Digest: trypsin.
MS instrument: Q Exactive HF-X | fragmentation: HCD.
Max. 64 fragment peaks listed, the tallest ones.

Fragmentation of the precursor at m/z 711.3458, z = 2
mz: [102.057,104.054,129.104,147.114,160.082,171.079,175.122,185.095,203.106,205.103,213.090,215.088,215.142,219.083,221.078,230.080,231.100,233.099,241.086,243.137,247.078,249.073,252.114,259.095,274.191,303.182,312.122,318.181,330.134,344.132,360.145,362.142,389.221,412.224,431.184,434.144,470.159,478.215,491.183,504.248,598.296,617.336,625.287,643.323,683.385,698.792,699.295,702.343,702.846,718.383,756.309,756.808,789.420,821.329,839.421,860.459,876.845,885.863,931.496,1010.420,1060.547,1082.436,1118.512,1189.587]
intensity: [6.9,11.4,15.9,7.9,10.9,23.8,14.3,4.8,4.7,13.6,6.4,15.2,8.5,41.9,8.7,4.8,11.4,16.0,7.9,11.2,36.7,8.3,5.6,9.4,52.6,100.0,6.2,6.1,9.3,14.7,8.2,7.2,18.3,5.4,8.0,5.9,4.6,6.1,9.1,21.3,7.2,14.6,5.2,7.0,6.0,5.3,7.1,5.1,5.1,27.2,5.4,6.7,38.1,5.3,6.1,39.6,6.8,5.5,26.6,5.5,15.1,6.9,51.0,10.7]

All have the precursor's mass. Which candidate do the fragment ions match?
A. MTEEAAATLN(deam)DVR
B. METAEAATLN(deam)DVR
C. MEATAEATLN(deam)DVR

It is A, MTEEAAATLN(deam)DVR.

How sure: 0.99
Annotation: imm(E) at 102.057, imm(M) at 104.054, y1 at 175.122, int(TE-CO) at 203.106, a2 at 205.103, int(TE-H2O) at 213.090, b2-H2O at 215.088, int(TL) at 215.142, int(TE) at 231.100, b2 at 233.099, int(EE-H2O) at 241.086, int(EE) at 259.095, y2 at 274.191, int(EEA-H2O) at 312.122, int(EEA) at 330.134, b3-H2O at 344.132, int(TEE) at 360.145, b3 at 362.142, y3 at 389.221, int(TEEA) at 431.184, b4 at 491.183, y4 at 504.248, y5 at 617.336, precursor-H2O²⁺ at 702.343, precursor-H2O²⁺ isotope at 702.846, y6 at 718.383, y7 at 789.420, y8 at 860.459, y9 at 931.496, y10 at 1060.547, y11 at 1189.587